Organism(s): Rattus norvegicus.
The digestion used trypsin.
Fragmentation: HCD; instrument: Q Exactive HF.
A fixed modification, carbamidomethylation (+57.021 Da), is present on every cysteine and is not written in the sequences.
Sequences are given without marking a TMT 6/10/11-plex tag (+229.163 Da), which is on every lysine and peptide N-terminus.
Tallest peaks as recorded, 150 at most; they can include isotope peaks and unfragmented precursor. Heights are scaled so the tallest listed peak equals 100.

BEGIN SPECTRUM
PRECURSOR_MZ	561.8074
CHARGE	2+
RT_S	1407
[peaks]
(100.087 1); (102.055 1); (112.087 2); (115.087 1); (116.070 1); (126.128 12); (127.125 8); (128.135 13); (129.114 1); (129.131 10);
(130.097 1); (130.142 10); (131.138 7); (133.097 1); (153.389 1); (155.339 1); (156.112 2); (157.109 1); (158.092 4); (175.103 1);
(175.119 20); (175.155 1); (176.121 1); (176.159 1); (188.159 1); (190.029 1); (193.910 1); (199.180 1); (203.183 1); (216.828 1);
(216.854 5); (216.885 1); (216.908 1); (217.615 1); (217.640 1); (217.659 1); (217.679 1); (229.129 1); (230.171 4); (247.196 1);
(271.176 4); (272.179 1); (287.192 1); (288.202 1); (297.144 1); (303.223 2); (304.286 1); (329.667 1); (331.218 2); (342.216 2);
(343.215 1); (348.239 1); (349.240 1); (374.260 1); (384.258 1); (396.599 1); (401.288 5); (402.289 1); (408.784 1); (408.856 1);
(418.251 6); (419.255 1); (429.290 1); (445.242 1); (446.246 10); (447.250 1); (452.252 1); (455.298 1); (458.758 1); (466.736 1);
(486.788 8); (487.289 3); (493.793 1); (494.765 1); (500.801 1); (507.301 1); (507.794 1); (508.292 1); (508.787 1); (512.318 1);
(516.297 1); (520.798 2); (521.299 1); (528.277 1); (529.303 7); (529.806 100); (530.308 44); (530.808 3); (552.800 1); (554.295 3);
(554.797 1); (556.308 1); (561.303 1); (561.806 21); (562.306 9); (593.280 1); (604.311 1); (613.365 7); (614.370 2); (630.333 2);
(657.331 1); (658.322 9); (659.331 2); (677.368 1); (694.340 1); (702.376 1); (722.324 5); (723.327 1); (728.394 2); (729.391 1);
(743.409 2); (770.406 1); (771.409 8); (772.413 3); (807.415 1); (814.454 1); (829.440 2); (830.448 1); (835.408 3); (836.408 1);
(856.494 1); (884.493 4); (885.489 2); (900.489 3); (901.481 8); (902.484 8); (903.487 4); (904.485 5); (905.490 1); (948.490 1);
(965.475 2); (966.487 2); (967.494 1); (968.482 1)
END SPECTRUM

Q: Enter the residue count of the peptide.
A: 7 residues.

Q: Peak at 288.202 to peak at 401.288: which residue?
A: Spacing 113.086 -> leucine or isoleucine (L/I), residue mass 113.084.

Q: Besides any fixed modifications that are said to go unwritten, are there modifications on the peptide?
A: Yes: oxidation on M3.

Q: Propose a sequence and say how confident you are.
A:
  TDM(ox)ELLR (very strong)

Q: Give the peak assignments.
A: 102.055 [E immonium] | 112.087 [R-17 immonium] | 126.128 [tag reporter] | 127.125 [tag reporter] | 128.135 [tag reporter] | 129.114 [R immonium] | 129.131 [tag reporter] | 130.142 [tag reporter] | 131.138 [tag reporter] | 157.109 [y1-18] | 158.092 [y1-17] | 175.119 [y1] | 176.121 [y1+i] | 230.171 [whole tag] | 271.176 [y2-17] | 272.179 [y2-17+i] | 288.202 [y2] | 303.223 [a1] | 331.218 [b1] | 384.258 [y3-17] | 401.288 [y3] | 402.289 [y3+i] | 418.251 [a2] | 419.255 [a2+i] | 446.246 [b2] | 447.250 [b2+i] | 512.318 [y4-18] | 529.806 [parent-64(2+)] | 530.308 [parent-64(2+)+i] | 530.808 [parent-64(2+)+2i] | 552.800 [parent-18(2+)] | 561.806 [parent(2+)] | 562.306 [parent(2+)+i] | 593.280 [b3] | 613.365 [y5-64] | 614.370 [y5-64+i] | 658.322 [b4-64] | 659.331 [b4-64+i] | 677.368 [y5] | 722.324 [b4] | 723.327 [b4+i] | 728.394 [y6-64] | 729.391 [y6-64+i] | 771.409 [b5-64] | 772.413 [b5-64+i] | 807.415 [a5] | 835.408 [b5] | 836.408 [b5+i] | 884.493 [b6-64] | 885.489 [b6-64+i] | 948.490 [b6]

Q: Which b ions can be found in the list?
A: b1, b2, b3, b4, b5 and b6.

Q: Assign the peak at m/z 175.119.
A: You are looking at y1 at m/z 175.119, which corresponds to the last residue (R), charge 1+.

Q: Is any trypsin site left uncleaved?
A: None.